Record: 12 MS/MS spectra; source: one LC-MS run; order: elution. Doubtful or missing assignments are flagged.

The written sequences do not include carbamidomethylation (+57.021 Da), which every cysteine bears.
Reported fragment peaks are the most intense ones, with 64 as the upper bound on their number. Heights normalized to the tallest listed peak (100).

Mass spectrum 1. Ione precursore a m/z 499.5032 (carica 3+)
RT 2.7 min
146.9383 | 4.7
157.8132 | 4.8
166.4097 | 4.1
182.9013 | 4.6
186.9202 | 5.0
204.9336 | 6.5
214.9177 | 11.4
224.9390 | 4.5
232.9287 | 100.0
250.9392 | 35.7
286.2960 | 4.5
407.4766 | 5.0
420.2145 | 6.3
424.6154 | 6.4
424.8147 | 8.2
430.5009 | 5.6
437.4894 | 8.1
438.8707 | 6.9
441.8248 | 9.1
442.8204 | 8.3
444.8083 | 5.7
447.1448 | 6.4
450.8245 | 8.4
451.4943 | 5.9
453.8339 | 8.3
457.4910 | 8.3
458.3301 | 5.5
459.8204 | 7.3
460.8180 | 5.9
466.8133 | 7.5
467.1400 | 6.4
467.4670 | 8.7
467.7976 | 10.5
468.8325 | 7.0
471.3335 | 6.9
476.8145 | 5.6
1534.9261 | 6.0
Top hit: not identified

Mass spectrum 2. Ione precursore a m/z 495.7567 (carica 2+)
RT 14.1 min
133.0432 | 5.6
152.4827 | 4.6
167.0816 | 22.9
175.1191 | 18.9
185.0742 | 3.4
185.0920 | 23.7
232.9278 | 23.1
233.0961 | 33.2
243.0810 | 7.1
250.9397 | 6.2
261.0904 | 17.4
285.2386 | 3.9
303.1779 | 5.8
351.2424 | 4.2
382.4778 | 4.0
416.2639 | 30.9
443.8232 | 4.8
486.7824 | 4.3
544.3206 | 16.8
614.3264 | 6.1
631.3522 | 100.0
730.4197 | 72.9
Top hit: EMVSQLQR (99%)
Chemical formula: C40H71N13O14S
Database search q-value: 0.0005
Labelled peaks:
175.1191	y1
303.1779	y2
416.2639	y3
544.3206	y4
631.3522	y5
730.4197	y6
261.0904	b2
614.3264	y5-NH3
243.0810	b2-H2O
233.0961	a2

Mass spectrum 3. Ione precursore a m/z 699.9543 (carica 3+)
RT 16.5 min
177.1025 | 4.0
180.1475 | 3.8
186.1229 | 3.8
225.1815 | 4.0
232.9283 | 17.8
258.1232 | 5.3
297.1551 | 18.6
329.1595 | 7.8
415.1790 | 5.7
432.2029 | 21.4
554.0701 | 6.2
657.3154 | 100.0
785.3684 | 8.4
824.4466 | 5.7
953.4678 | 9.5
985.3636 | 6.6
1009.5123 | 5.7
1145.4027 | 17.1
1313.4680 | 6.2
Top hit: AWGHPCEM(ox)CPAQPQPCR (90%)
Chemical formula: C86H128N28O26S4
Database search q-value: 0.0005
Labelled peaks:
432.2029	y3
657.3154	y5
329.1595	y5^2
785.3684	y6
953.4678	y8
258.1232	b2
985.3636	b8
1145.4027	b9
1313.4680	b11
415.1790	y3-NH3
297.1551	internal PAQ

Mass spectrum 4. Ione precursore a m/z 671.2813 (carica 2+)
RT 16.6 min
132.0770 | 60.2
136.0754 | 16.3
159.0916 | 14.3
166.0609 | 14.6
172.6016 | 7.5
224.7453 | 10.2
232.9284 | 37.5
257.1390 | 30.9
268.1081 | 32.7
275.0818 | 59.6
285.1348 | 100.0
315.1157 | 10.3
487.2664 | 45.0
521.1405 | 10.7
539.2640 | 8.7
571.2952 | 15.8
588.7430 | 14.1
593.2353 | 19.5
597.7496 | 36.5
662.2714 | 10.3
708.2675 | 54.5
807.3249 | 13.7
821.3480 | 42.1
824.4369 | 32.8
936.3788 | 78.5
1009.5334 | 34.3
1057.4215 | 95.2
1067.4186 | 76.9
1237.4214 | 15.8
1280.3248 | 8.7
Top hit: FHSYCCPGWK (90%)
Chemical formula: C61H80N16O15S2
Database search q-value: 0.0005
Labelled peaks:
487.2664	y4
807.3249	y6
1057.4215	y8
597.7496	y9^2
285.1348	b2
588.7430	y9-H2O^2
257.1390	a2
662.2714	p-H2O^2
136.0754	immonium Y
159.0916	immonium W
Probably co-isolated: NCMDIDECER, charge 2, m/z 671.25; its peaks: b2 275.0818, y4 593.2353, y6 821.3480, y7 936.3788, y8 1067.4186

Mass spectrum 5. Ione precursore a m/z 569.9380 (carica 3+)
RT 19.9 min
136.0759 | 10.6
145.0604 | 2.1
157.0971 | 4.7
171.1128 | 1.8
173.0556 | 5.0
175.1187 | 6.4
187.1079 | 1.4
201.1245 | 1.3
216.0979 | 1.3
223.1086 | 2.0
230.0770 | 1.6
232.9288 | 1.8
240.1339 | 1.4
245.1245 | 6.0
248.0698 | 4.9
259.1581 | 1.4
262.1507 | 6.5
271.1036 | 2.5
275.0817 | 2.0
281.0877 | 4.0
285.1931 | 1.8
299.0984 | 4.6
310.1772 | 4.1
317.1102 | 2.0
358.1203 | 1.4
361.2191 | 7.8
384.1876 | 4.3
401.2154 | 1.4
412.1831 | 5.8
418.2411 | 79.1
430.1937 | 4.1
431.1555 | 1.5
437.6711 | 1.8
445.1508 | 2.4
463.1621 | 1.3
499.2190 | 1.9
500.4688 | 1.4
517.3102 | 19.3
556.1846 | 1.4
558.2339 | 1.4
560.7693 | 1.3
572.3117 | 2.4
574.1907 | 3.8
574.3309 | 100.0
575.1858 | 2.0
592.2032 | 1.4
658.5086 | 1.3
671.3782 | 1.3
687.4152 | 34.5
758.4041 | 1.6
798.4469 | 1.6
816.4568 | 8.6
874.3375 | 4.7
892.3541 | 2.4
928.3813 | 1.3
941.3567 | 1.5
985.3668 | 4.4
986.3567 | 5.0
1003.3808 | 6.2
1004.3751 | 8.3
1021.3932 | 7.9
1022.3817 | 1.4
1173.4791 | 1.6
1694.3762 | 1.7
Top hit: GDGSLSCNTEIGVGVSR (99%)
Chemical formula: C67H114N22O28S
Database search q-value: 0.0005
Labelled peaks:
175.1187	y1
262.1507	y2
361.2191	y3
418.2411	y4
517.3102	y5
259.1581	y5^2
574.3309	y6
687.4152	y7
816.4568	y8
173.0556	b2
230.0770	b3
317.1102	b4
430.1937	b5
892.3541	b9
1021.3932	b10
245.1245	y2-NH3
401.2154	y4-NH3
798.4469	y8-H2O
299.0984	b4-H2O
412.1831	b5-H2O
499.2190	b6-H2O
874.3375	b9-H2O
1003.3808	b10-H2O
1173.4791	b12-H2O
145.0604	a2
157.0971	internal GV
171.1128	internal IG
187.1079	internal VS
201.1245	internal SL
216.0979	internal NT
248.0698	internal SC
275.0817	internal CN
463.1621	internal SCNT

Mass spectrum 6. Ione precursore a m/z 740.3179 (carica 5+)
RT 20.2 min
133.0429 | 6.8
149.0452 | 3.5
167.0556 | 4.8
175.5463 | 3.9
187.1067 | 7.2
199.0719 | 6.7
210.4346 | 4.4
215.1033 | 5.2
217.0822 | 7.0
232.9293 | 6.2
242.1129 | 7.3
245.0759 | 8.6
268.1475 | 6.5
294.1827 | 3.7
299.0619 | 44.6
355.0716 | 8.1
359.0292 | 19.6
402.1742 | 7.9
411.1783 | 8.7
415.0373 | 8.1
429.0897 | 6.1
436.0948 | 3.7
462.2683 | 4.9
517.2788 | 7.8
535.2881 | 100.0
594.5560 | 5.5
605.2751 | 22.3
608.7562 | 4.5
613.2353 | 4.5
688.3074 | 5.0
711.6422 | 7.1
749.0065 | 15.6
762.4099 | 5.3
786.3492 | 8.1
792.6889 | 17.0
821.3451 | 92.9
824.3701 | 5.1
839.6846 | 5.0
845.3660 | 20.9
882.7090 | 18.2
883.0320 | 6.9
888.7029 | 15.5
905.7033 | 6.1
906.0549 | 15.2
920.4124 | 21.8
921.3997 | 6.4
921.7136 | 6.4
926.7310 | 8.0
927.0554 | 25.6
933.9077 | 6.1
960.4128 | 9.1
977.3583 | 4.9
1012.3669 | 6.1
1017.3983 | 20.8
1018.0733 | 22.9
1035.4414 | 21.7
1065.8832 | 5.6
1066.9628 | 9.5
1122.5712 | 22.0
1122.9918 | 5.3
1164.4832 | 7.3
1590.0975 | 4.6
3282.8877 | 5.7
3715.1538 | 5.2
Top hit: KGTTGCTDVDECEIGAHNCDM(ox)HASCLNIPGSFK (90%)
Chemical formula: C148H233N45O56S5
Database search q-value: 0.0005
Labelled peaks:
294.1827	y2
535.2881	y5
268.1475	y5^2
762.4099	y7
1122.5712	y10
933.9077	y16^2
1122.9918	y20^2
749.0065	y20^3
845.3660	y22^3
926.7310	y24^3
605.2751	b6
821.3451	b8
411.1783	b8^2
920.4124	b9
1035.4414	b10
1164.4832	b11
1017.3983	b27^3
517.2788	y5-H2O
688.3074	b7-H2O
402.1742	b8-H2O^2
187.1067	internal DV-CO
199.0719	internal TD-H2O
215.1033	internal DV
217.0822	internal TD
242.1129	internal PGS
245.0759	internal DE
133.0429	immonium C(cam)

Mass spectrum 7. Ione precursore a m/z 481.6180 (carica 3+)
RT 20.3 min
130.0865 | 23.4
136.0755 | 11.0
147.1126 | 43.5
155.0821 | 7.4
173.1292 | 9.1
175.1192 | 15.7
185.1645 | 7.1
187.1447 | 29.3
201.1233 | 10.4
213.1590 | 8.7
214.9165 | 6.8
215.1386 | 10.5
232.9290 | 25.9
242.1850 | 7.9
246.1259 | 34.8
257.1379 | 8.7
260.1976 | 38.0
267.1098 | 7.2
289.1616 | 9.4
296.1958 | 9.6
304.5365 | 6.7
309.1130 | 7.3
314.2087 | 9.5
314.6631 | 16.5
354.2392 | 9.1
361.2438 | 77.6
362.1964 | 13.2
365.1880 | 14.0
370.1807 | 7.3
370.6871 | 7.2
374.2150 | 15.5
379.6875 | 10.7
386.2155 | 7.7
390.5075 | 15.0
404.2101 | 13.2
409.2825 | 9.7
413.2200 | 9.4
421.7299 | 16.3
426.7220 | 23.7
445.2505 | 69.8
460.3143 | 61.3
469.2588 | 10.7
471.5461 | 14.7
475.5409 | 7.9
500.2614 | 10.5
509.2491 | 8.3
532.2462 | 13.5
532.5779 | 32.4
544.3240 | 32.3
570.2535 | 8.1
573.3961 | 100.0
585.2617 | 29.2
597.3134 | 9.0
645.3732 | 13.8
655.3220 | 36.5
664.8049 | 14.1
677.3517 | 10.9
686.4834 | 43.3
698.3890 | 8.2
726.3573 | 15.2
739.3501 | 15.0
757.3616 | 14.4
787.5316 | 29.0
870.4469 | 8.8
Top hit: NKHEFTILVTLK (99%)
Chemical formula: C67H111N17O18
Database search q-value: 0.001
Labelled peaks:
147.1126	y1
260.1976	y2
361.2438	y3
460.3143	y4
573.3961	y5
686.4834	y6
787.5316	y7
509.2491	b4
757.3616	b6
870.4469	b7
130.0865	y1-NH3
242.1850	y2-H2O
362.1964	b3-H2O
246.1259	b4-H2O^2
739.3501	b6-H2O
370.1807	b6-H2O^2
426.7220	b7-H2O^2
173.1292	internal VT-CO
185.1645	internal LV-CO
187.1447	internal TI-CO
201.1233	internal VT
213.1590	internal LV
215.1386	internal TI
267.1098	internal HE
296.1958	internal LVT-H2O
314.2087	internal LVT
Probably co-isolated: HFALDAAATVAAQR, charge 3, m/z 481.26; its peaks: y1 175.1192, y3 374.2150, y4 445.2505, b4 469.2588, y5 544.3240, y6 645.3732, b6 655.3220, b7 726.3573

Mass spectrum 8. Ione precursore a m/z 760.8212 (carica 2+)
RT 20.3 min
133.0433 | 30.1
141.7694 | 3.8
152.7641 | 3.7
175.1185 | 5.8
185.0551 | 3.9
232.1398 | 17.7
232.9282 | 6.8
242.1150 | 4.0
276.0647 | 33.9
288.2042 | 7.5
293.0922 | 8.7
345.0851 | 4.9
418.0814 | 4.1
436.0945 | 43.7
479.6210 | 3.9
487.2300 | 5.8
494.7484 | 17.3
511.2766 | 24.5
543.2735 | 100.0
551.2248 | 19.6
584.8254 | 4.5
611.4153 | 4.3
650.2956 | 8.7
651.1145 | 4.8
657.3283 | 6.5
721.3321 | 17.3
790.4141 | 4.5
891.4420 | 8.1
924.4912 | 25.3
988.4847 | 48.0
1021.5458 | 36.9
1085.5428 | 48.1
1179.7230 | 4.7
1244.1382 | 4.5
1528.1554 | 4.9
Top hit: CDCPPGLAVGM(ox)DGR (99%)
Chemical formula: C59H97N19O22S3
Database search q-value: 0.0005
Labelled peaks:
175.1185	y1
232.1398	y2
551.2248	y5
650.2956	y6
721.3321	y7
891.4420	y9
988.4847	y10
494.7484	y10^2
1085.5428	y11
543.2735	y11^2
276.0647	b2
436.0945	b3
657.3283	y7-CH4SO
924.4912	y10-CH4SO
1021.5458	y11-CH4SO
511.2766	y11-CH4SO^2
418.0814	b3-H2O
133.0433	a1

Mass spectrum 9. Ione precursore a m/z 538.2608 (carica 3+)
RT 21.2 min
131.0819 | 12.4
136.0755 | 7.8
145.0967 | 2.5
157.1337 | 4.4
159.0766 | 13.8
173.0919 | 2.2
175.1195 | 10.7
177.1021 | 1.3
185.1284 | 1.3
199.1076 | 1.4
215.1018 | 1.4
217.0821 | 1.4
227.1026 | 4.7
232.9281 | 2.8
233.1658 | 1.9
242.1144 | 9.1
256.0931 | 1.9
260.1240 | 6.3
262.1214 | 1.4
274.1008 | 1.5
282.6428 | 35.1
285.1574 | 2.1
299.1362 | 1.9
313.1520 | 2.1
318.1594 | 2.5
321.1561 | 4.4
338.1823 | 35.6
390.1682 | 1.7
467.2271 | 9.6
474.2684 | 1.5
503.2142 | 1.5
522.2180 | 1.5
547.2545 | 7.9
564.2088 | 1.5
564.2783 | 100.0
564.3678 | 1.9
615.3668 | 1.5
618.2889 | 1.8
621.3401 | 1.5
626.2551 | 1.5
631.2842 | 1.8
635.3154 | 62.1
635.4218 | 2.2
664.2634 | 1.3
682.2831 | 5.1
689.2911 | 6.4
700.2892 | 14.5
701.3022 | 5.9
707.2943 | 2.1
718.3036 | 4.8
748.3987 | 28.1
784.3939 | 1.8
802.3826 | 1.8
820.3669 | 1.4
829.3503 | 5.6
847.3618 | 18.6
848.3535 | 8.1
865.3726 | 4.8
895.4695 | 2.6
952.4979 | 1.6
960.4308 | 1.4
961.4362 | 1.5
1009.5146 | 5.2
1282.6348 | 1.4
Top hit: SATAGSEGGFLAPEYR (99%)
Chemical formula: C70H105N19O25
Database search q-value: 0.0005
Labelled peaks:
175.1195	y1
338.1823	y2
467.2271	y3
564.2783	y4
282.6428	y4^2
635.3154	y5
318.1594	y5^2
748.3987	y6
895.4695	y7
952.4979	y8
1009.5146	y9
159.0766	b2
260.1240	b3
718.3036	b9
865.3726	b10
321.1561	y2-NH3
547.2545	y4-NH3
618.2889	y5-NH3
242.1144	b3-H2O
313.1520	b4-H2O
700.2892	b9-H2O
847.3618	b10-H2O
131.0819	a2
145.0967	internal AT-CO
157.1337	internal LA-CO
173.0919	internal AT
185.1284	internal LA
199.1076	internal PE-CO
217.0821	internal SE
227.1026	internal PE
262.1214	internal GGF
390.1682	internal PEY
136.0755	immonium Y

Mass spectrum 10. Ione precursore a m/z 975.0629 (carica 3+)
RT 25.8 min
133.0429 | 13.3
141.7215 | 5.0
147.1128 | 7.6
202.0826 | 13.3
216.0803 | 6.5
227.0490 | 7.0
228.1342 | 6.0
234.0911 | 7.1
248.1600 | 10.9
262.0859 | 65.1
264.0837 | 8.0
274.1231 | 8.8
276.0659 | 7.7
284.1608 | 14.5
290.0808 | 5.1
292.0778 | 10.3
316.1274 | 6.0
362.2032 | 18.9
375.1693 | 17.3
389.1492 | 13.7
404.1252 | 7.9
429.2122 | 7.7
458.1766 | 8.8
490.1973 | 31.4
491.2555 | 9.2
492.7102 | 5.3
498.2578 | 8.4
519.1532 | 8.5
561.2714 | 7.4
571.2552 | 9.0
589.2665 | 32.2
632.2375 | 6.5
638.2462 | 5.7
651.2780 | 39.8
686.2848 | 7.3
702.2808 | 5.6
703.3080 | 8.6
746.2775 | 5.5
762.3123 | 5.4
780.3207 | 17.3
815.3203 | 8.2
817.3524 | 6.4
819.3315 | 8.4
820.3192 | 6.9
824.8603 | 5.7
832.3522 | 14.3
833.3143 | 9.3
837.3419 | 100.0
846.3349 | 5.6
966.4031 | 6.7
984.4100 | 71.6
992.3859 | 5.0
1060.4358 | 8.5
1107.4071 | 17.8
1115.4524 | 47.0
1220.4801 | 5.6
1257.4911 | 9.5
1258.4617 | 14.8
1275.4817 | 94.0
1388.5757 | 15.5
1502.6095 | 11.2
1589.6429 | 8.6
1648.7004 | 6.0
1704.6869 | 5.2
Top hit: TCIDVNECDLNSNICMFGECENTK (99%)
Chemical formula: C115H183N33O46S5
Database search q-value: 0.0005
Labelled peaks:
147.1128	y1
248.1600	y2
362.2032	y3
651.2780	y5
780.3207	y6
837.3419	y7
984.4100	y8
492.7102	y8^2
1115.4524	y9
1275.4817	y10
638.2462	y10^2
1388.5757	y11
1502.6095	y12
1589.6429	y13
966.4031	y16^2
262.0859	b2
375.1693	b3
490.1973	b4
589.2665	b5
703.3080	b6
832.3522	b7
992.3859	b8
1107.4071	b9
1648.7004	b14
762.3123	y6-H2O
819.3315	y7-H2O
820.3192	y7-NH3
1258.4617	y10-NH3
571.2552	b5-H2O
686.2848	b6-NH3
815.3203	b7-NH3
234.0911	a2
561.2714	a5
202.0826	internal NS
228.1342	internal LN
264.0837	internal CM-CO
274.1231	internal CI
276.0659	internal CD
290.0808	internal EC
292.0778	internal CM
316.1274	internal NSN
389.1492	internal CID
404.1252	internal NEC
429.2122	internal LNSN
519.1532	internal NECD
133.0429	immonium C(cam)

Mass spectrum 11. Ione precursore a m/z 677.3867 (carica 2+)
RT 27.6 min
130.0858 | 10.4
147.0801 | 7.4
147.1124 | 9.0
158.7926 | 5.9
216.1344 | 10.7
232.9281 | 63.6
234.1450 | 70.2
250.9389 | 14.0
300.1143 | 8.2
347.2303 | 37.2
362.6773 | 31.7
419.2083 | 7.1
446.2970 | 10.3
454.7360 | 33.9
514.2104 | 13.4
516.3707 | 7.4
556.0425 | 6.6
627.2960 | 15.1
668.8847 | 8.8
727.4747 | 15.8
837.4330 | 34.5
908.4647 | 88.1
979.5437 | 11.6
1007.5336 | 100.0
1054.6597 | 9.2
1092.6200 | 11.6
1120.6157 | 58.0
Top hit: HLPYDRPKLSK (90%)
Chemical formula: C62H100N18O16
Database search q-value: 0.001
Labelled peaks:
147.1124	y1
234.1450	y2
347.2303	y3
1007.5336	b8
1120.6157	b9
130.0858	y1-NH3
216.1344	y2-H2O
979.5437	a8
668.8847	p-NH3^2

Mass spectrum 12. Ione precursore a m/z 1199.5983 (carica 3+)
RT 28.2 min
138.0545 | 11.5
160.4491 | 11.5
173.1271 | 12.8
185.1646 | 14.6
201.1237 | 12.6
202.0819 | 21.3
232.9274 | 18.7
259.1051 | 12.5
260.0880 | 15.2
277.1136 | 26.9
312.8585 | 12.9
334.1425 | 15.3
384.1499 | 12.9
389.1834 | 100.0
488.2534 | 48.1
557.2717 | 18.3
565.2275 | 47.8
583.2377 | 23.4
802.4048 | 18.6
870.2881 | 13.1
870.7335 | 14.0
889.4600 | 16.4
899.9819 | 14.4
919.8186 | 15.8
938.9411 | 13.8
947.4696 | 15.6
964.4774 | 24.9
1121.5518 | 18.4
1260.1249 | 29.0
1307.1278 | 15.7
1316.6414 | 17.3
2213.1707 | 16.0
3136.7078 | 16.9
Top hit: unknown

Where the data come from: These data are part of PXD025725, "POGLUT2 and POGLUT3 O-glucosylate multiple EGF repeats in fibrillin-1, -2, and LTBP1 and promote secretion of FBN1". The sample analysed here came from Homo sapiens. Recorded for this sample: strain: HEK293T; material: recombinant protein purified from conditioned medium; genotype: wild type; protein: FBN2 N-terminal fragment. Enzyme: trypsin. Instrument: Q Exactive; fragmentation: HCD.